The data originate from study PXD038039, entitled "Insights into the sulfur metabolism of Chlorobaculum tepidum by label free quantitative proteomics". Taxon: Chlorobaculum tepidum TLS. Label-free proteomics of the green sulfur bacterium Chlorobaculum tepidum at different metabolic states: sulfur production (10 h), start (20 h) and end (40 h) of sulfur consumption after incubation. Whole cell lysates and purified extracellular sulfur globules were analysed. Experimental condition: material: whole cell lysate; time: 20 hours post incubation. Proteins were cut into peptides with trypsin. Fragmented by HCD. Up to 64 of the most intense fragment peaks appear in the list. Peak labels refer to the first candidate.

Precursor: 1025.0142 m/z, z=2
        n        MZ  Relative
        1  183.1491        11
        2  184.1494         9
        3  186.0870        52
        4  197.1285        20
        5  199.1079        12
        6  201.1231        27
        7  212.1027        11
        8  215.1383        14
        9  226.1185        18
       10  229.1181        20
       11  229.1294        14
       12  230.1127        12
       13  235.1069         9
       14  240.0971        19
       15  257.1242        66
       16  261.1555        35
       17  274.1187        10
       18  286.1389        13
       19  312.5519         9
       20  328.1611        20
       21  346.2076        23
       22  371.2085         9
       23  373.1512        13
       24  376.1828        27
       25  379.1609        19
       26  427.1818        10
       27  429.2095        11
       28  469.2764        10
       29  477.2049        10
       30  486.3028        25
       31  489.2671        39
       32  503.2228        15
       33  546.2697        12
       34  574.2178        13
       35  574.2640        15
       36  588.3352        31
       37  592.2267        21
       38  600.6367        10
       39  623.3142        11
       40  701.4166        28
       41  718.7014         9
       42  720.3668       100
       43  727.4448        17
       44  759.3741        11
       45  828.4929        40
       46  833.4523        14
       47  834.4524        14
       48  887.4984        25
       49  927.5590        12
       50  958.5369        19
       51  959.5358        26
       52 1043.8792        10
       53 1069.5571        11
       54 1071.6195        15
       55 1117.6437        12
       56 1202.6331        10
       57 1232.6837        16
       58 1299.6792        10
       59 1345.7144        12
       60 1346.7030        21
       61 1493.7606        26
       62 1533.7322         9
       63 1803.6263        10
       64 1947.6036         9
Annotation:
261.1555 y3 +GGK
376.1828 y4 +D
489.2671 y5 +L
588.3352 y6 +V
701.4166 y7 +L
887.4984 y8 +W
958.5369 y9 +A
186.0870 b2 +NA
257.1242 b3 +A
328.1611 b4 +A
429.2095 b5 +T
240.0971 b3-NH3
229.1294 a3
286.1389 internal-LDG
371.2085 internal-AWL
Leading candidate: NAAATQFGSGWAWLVLDGGK (prob. 99%)
Elemental formula: C94H137N25O27
Theoretical neutral mass: 2048.0116 Da
Mass error: +1.1 ppm
Cleavages seen: 11 of 19
Organism: Chlorobaculum tepidum
Measured neutral mass: 2048.014 Da
Residues the ladder does not order: N1-A2, Q6-W11, G18-K20
Another precursor seems to contribute: DIDTM(ox)ILDGLIIPGGYGAAK/2 at m/z 1025.03, with b2 229.1181, y4 346.2076, b5 592.2267, y7 623.3142, y8 720.3668, y9 833.4523